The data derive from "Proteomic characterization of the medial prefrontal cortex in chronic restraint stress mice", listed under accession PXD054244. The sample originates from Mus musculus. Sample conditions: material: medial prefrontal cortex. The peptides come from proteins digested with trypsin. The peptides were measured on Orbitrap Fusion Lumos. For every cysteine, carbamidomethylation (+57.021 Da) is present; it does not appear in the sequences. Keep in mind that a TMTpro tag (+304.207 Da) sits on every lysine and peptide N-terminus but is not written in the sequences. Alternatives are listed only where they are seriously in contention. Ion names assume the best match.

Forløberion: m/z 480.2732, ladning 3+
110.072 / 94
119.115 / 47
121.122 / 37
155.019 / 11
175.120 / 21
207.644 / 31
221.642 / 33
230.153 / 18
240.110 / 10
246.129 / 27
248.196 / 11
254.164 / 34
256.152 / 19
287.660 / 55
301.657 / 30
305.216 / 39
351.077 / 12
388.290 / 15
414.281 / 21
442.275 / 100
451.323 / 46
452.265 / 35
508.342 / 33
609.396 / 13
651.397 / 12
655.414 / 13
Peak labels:
imm H: 110.072
b1²⁺: 221.642
b2²⁺: 301.657
intact tag: 305.216
a1: 414.281
b1: 442.275
y1: 451.323
y2: 508.342
y3: 609.396
Leading candidate: HCLDTGK
Match confidence: good
Mods: only the fixed ones; Molecular formula: C49[13C]14H105N13[15N]4O18S; Monoisotopic mass: 1437.7895 Da; Share of listed intensity explained: 50%; Species: Mus musculus; Precursor neutral mass: 1437.798 Da; Residues the ladder does not order: L3-D4